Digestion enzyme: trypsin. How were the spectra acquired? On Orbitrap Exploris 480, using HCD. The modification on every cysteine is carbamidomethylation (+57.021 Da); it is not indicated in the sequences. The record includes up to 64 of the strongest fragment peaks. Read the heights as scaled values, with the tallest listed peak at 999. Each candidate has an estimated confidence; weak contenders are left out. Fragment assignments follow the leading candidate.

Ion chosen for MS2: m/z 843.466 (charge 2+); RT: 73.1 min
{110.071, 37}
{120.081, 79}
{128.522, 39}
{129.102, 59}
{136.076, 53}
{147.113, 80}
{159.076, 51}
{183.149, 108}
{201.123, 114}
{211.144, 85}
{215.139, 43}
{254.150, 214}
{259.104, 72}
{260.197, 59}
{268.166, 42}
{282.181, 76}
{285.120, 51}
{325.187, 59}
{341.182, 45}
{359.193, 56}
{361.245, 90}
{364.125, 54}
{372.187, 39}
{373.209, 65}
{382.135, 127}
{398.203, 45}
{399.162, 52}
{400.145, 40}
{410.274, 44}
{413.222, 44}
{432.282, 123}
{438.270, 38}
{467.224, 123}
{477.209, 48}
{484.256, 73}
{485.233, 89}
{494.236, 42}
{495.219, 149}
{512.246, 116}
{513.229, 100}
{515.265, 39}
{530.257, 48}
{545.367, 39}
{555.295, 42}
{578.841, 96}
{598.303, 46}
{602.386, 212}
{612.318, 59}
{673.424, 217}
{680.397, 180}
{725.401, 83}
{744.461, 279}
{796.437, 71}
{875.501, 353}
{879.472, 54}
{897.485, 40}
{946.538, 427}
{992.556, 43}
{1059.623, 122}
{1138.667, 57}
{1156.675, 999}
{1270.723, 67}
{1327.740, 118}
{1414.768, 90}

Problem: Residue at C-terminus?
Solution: Lysine (K)

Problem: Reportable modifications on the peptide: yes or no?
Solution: Nope.

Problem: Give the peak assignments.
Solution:
y12 1156.675
y10 946.538
y9 875.501
y8 744.461
y7 673.424
b3-H2O 254.150
y6 602.386
y4 432.282
y11 1059.623
y14 1327.740
b6-H2O 512.246
internal LS 201.123
internal PL-CO 183.149
b6-NH3 513.229
y12²⁺ 578.841
y15 1414.768
y3 361.245
internal PL 211.144
y1 147.113
internal PLA 282.181
internal PLAMA 484.256
internal SGN 259.104
y13 1270.723
internal NPL 325.187
y2 260.197
y1-H2O 129.102
y12-H2O 1138.667
b4 359.193
b2 159.076
b6 530.257
b5-H2O 398.203
b4-H2O 341.182
internal PLAM 413.222
internal TL 215.139
internal PLAMAA 555.295
internal LSGN 372.187
y5 545.367

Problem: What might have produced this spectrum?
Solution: GTLSGNPLAMAAGLATLK
Confidence in the match: almost certain
Runners-up: none in contention

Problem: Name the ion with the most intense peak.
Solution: The peak at m/z 1156.675 is y12: the last 12 residues (PLAMAAGLATLK), charge 1+.

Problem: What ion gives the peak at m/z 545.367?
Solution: The m/z 545.367 peak is y5, meaning the last 5 residues (LATLK), charge 1+.

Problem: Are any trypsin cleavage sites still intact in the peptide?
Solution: Count: 0.

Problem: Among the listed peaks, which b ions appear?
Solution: b2, b4 and b6.